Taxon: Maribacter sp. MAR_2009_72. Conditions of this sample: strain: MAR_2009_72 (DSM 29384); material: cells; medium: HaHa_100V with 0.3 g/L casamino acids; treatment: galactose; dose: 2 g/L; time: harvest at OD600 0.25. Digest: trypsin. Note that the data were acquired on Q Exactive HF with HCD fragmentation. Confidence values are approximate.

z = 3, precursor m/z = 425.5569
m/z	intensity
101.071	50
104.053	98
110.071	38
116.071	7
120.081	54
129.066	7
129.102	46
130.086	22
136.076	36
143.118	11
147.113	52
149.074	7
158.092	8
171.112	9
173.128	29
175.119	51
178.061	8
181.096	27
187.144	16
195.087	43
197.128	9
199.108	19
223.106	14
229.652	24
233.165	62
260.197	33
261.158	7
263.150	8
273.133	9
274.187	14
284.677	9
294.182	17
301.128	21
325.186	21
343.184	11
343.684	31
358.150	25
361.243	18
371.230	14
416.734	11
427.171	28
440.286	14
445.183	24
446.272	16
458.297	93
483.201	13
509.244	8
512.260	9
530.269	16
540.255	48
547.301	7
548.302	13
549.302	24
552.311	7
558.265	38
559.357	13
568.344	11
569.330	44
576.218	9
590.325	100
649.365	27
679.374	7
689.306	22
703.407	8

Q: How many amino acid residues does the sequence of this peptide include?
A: Length: 11 residues.

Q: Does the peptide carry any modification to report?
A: No modification to report.

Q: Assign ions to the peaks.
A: y1 +K (147.113) | y2 +I (260.197) | y3 +T (361.243) | y4 +P (458.297) | y4(2+) (229.652) | b2 +GH (195.087) | b3 +Y (358.150) | b4 +S (445.183) | b5 +L (558.265) | b6 +M (689.306) | y1-H2O (129.102) | y1-NH3 (130.086) | y4-H2O (440.286) | y5-H2O (568.344) | y5-NH3 (569.330) | y5-H2O(2+) (284.677) | b4-H2O (427.171) | b5-H2O (540.255) | a5 (530.269) | int. PT-CO (171.112) | int. PT-H2O (181.096) | int. PT (199.108) | int. HY-CO (273.133) | int. HY (301.128) | Q immonium (101.071) | M immonium (104.053) | H immonium (110.071) | Y immonium (136.076)

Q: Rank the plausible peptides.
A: GHYSLMQPTIK
Estimated confidence: 0.99
Lower-ranked matches: none found

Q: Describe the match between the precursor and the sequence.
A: The theoretical value, m/z 425.5569, yields a relative error of 0.0 ppm.